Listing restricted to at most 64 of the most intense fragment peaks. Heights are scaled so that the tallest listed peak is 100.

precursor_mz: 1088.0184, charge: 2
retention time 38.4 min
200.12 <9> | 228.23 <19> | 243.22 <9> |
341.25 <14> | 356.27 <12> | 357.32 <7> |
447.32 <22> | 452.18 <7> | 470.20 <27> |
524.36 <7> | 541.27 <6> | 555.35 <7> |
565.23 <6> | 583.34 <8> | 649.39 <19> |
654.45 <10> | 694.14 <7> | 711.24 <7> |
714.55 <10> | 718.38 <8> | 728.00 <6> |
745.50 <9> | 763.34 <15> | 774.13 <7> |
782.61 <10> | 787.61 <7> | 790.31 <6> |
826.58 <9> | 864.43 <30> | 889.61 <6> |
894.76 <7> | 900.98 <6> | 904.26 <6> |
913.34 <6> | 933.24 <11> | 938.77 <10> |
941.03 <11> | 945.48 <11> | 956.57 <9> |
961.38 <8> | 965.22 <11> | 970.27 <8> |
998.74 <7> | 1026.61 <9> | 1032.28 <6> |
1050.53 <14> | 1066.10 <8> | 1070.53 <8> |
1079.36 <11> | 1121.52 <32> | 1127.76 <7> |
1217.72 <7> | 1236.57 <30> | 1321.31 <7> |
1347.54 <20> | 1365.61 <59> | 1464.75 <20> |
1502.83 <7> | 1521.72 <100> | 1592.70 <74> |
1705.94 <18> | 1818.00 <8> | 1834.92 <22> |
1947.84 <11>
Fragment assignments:
mz,ion
447.32,y4
649.39,y6
763.34,y7
864.43,y8
1050.53,y9
1121.52,y10
1236.57,y11
1365.61,y12
1464.75,y13
1521.72,y14
1592.70,y15
1705.94,y16
1834.92,y17
1947.84,y18
228.23,b2
341.25,b3
470.20,b4
583.34,b5
654.45,b6
1347.54,y12-H2O
452.18,b4-H2O
200.12,a2
555.35,a5
782.61,a8
1026.61,a10
1079.36,precursor-H2O++
Plausible peptides:
* NILELAGVEDAWTNSDGNTR [0.99]
PTMs: none
Matched intensity: 68%
Cleavages seen: 14 of 19
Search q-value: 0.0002
Measured neutral mass: 2174.022 Da
Residues the ladder does not order: N1-I2, S15-D16, G17-R20

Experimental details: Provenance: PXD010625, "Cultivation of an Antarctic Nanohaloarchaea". Recorded for this sample: run type: fraction series; organism: Candidatus Nanohaloarchaeum antarcticus with Halorubrum lacusprofundi (enrichment co-culture); material: cells (whole cell protein extract); extract: SDS-PAGE gel slice, in-gel trypsin digest; fraction: gel slice below 52 kDa. The proteins had been digested by trypsin. Spectra were acquired on Orbitrap Fusion Lumos. Fragment masses are of low resolution, good to about 0.5 m/z.